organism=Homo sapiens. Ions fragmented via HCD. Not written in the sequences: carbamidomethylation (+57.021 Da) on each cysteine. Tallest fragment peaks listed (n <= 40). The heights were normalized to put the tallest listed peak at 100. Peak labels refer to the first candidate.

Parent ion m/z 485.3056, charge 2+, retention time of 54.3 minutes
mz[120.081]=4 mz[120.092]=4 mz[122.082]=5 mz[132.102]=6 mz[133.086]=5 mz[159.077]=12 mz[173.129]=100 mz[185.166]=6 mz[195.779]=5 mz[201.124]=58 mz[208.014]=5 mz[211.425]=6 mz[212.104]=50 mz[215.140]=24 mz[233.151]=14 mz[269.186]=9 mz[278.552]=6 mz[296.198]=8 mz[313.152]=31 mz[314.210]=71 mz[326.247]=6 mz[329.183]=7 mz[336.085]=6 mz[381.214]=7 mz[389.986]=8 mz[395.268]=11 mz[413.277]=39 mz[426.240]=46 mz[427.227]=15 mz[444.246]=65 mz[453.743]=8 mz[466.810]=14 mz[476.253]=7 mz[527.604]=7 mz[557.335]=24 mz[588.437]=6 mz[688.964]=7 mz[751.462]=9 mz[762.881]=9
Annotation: 132.102 y1; 233.151 y2; 444.246 y4; 557.335 y5; 201.124 b2; 314.210 b3; 413.277 b4; 215.140 y2-H2O; 329.183 y3-H2O; 426.240 y4-H2O; 296.198 b3-H2O; 395.268 b4-H2O; 173.129 a2; 212.104 int PN; 313.152 int PNT; 326.247 int LLV
Candidates:
* SLLVIPNTL (confident)
Molecular formula: C45H80N10O13
Calculated monoisotopic mass: 968.5906 Da
Precursor error: +6.2 ppm
Intensity explained: 77%
Source protein: T-complex protein 1 subunit alpha (TCP1, P17987)
Protein positions: 444-452
Precursor neutral mass: 968.597 Da
Residues whose order the peaks leave open: S1-L2, P6-N7